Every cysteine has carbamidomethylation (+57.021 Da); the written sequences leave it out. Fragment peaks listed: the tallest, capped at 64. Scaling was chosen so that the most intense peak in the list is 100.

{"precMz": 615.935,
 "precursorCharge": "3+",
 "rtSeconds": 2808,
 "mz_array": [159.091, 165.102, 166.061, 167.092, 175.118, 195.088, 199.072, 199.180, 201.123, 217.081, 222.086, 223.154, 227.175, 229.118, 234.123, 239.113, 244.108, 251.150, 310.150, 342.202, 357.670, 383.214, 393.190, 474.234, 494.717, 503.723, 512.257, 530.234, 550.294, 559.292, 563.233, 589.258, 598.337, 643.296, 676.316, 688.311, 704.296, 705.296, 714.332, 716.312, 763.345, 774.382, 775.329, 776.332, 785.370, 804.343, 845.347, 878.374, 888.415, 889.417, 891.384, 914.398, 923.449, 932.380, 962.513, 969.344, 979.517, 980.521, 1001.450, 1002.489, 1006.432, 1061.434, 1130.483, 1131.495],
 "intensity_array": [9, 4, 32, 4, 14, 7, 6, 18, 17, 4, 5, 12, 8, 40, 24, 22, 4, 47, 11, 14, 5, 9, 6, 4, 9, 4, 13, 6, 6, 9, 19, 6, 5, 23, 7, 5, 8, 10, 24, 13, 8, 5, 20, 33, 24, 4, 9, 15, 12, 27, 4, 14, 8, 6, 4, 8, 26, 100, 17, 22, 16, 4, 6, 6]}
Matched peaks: y1 175.118, y3 383.214, y4 512.257, y5 643.296, y6 714.332, y6^2 357.670, y7 785.370, y7^2 393.190, y9 1001.450, y10 1130.483, y14^2 804.343, b2 239.113, b3 310.150, b5 530.234, b6 716.312, b7 845.347, b8 932.380, b9 1061.434, Imm-W 159.091, y10+i 1131.495
Best candidate: THAYGWESEAAMEHAR (0.99)
Formula: C79H112N24O26S
Theoretical neutral mass: 1844.7900 Da
Precursor neutral mass: 1844.783 Da
Probably co-isolated: ILQDSLGGNCR (2+), giving b2 227.175, y5 563.233, y6 676.316, y7 763.345, y8 878.374, y9 1006.432

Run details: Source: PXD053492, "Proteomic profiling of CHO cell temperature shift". Taxon: Cricetulus griseus. Sample details: strain: CHO-K1 (monoclonal antibody producing); material: cells; medium: SFM-II; treatment: temperature shift to 31 °C. For digestion, trypsin was used. Run on Orbitrap Eclipse, fragmented with HCD.